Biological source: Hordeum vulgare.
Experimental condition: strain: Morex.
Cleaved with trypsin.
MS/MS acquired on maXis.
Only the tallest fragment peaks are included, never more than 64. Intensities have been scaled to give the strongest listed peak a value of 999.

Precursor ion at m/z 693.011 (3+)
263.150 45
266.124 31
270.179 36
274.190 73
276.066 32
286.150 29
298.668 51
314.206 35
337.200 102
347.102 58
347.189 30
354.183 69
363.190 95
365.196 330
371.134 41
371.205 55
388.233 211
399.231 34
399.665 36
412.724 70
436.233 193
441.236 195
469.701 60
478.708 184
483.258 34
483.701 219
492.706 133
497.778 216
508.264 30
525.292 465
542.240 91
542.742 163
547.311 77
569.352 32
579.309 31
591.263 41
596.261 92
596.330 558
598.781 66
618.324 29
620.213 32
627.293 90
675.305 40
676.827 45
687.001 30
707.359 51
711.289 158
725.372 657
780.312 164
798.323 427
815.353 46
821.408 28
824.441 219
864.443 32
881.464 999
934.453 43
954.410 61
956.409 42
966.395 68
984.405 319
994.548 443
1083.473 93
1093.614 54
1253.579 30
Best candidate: HAGVAC(cam)DSWVLGVEAHNVR - 0.99
Elemental formula: C89H137N29O27S | Calculated mass: 2075.9959 Da | Matched intensity: 88% | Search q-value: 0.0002 | From protein: Stem 28 kDa glycoprotein (LOC123449954, A0A8I6YBA2) | Residues: 58-76 | Protein's organism: Hordeum vulgare | Observed mass: 2076.011 Da | Order not fixed by the main ion series: H1-G3, V18-R19
What each peak is: 263.150 -> y4(2+) | 266.124 -> b3 | 274.190 -> y2 | 276.066 -> int(C(cam)D) | 298.668 -> y5(2+) | 337.200 -> a4 | 347.102 -> int(AC(cam)D) | 354.183 -> y6-H2O(2+) | 363.190 -> y6(2+) | 365.196 -> b4 | 371.205 -> y3-NH3 | 388.233 -> y3 | 399.665 -> b8(2+) | 412.724 -> y7(2+) | 436.233 -> b5 | 441.236 -> y8(2+) | 483.701 -> b9-H2O(2+) | 492.706 -> b9(2+) | 497.778 -> y9(2+) | 508.264 -> y4-NH3 | 525.292 -> y4 | 542.240 -> b10(2+) | 547.311 -> y10(2+) | 596.261 -> b6 | 596.330 -> y5 | 598.781 -> b11(2+) | 627.293 -> b12(2+) | 676.827 -> b13(2+) | 687.001 -> p-H2O(3+) | 707.359 -> y6-H2O | 711.289 -> b7 | 725.372 -> y6 | 780.312 -> b8-H2O | 798.323 -> b8 | 824.441 -> y7 | 864.443 -> y8-NH3 | 881.464 -> y8 | 956.409 -> a9 | 966.395 -> b9-H2O | 984.405 -> b9 | 994.548 -> y9 | 1083.473 -> b10 | 1093.614 -> y10 | 1253.579 -> b12